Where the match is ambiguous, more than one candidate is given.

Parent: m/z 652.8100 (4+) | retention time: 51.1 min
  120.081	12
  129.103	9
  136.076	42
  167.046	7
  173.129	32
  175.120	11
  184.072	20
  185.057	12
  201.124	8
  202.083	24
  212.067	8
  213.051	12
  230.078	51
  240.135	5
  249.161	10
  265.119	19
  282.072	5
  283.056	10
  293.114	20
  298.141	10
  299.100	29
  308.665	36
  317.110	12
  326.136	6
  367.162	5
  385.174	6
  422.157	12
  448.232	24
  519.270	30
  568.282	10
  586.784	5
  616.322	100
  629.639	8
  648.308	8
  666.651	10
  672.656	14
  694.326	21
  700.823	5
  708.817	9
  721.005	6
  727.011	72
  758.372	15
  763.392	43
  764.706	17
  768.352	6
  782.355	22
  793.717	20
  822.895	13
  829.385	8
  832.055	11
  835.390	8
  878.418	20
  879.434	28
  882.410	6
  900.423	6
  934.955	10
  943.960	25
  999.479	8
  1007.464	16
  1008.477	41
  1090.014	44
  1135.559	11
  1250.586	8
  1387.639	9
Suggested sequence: NDSIYEELQ[Deamidated]KHDKEDFPASWR
Assignment confidence: 99%
Other possibilities: none
PTMs: deamidation on Q9
Molecular formula: C115H166N30O40
Precursor error: +8.9 ppm
Matched intensity: 83%
Bonds covered: 19 of 20
Protein match: Bis(5'-adenosyl)-triphosphatase (FHIT, P49789)
Protein positions: 110-130
Observed mass: 2607.211 Da
Residues whose order the peaks leave open: S19-W20
Assigned peaks: 616.322 [y5] | 727.011 [y17+++] | 230.078 [b2] | 1090.014 [y17++] | 763.392 [y6] | 136.076 [Imm-Y] | 1008.477 [y16++] | 308.665 [y5++] | 173.129 [int SI-CO] | 519.270 [y4] | 299.100 [b3-H2O] | 879.434 [y14++] | 943.960 [y15++] | 448.232 [y3] | 202.083 [a2] | 694.326 [y11++] | 878.418 [y7] | 793.717 [y19+++] | 293.114 [int YE] | 265.119 [int YE-CO] | 764.706 [y18+++] | 1007.464 [y8] | 758.372 [y12++] | 672.656 [y16+++] | 822.895 [y13++] | 213.051 [b2-NH3] | 317.110 [b3] | 120.081 [Imm-F] | 422.157 [int YEE] | 1135.559 [y9] | 832.055 [y20+++] | 175.120 [y1] | 934.955 [y15-H2O++] | 568.282 [y9++] | 1387.639 [y11] | 648.308 [parent-H2O++++] | 1250.586 [y10] | 201.124 [int SI] | 212.067 [b2-H2O] | 629.639 [y15+++] | 999.479 [y16-H2O++] | 721.005 [b18+++]

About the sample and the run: The material is from Homo sapiens. The proteins were cleaved with trypsin. Acquired with HCD fragmentation.